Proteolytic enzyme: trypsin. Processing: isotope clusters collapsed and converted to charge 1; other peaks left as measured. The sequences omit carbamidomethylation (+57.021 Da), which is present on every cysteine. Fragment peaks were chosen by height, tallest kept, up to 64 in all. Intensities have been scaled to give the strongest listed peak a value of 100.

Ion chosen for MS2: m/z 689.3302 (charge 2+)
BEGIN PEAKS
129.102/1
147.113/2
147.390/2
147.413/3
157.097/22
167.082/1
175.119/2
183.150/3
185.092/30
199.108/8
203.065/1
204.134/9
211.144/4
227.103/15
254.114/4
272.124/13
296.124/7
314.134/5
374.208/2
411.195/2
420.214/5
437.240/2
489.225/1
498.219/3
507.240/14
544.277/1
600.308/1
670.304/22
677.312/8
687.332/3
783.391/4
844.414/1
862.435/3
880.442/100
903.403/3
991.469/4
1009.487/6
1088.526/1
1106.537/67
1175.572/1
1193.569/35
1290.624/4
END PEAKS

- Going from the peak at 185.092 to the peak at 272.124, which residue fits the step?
  Observed difference: 87.032. Matching residue: serine (S). Residue mass: 87.032.

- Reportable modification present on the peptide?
  No modifications to list.

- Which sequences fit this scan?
  SPSPEPIYSTDGK (confident)

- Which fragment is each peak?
  129.102 -> y1-H2O, 147.113 -> y1, 157.097 -> a2, 167.082 -> b2-H2O, 183.150 -> int. PI-CO, 185.092 -> b2, 199.108 -> int. PE-CO, 204.134 -> y2, 211.144 -> int. PI, 227.103 -> int. PE, 254.114 -> b3-H2O, 272.124 -> b3, 296.124 -> int. SPE-H2O, 314.134 -> int. SPE, 374.208 -> int. PIY, 420.214 -> y4, 437.240 -> int. PEPI, 489.225 -> y5-H2O, 498.219 -> b5, 507.240 -> y5, 670.304 -> y6, 677.312 -> int. PIYSTD, 687.332 -> int. PEPIYS, 783.391 -> y7, 862.435 -> y8-H2O, 880.442 -> y8, 991.469 -> y9-H2O, 1009.487 -> y9, 1088.526 -> y10-H2O, 1106.537 -> y10, 1193.569 -> y11, 1290.624 -> y12